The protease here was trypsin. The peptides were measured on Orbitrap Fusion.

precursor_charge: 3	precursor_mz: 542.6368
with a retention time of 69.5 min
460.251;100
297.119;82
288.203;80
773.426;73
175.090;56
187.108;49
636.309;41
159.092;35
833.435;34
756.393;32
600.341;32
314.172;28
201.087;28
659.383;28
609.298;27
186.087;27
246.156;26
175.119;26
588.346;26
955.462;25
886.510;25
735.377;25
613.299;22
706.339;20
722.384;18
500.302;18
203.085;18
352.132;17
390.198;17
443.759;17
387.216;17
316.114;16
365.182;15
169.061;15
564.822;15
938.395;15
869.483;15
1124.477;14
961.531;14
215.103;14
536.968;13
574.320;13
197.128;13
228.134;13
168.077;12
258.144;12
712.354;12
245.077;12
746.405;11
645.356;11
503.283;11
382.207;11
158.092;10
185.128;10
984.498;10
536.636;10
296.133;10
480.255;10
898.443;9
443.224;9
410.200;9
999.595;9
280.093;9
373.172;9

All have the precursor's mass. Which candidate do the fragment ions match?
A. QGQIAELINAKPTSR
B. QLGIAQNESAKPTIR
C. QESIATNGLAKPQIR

The answer is A.

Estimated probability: 99%
Peaks accounted for: 175.12 is y1 +R | 460.25 is y4 +PTS | 588.35 is y5 +K | 659.38 is y6 +A | 773.43 is y7 +N | 387.22 is y7++ | 886.51 is y8 +I | 443.76 is y8++ | 999.60 is y9 +L | 500.30 is y9++ | 564.82 is y10++ +E | 600.34 is y11++ +A | 186.09 is b2 +QG | 443.22 is y4-NH3 | 756.39 is y7-NH3 | 869.48 is y8-NH3 | 168.08 is b2-H2O | 169.06 is b2-NH3 | 296.13 is b3-H2O | 297.12 is b3-NH3 | 410.20 is b4-NH3 | 480.26 is b5-H2O | 609.30 is b6-H2O | 722.38 is b7-H2O | 158.09 is a2 | 536.64 is precursor-H2O+++ | 185.13 is int IA | 201.09 is int AE | 228.13 is int IN | 314.17 is int IAE | 536.97 is precursor-H2O+++ isotope
Likely co-fragmented peptide: AMEDAFKSTAALNEK (3+), giving 203.09 is b2 | 390.20 is y3 | 503.28 is y4 | 574.32 is y5 | 645.36 is y6 | 746.41 is y7 | 833.44 is y8 | 961.53 is y9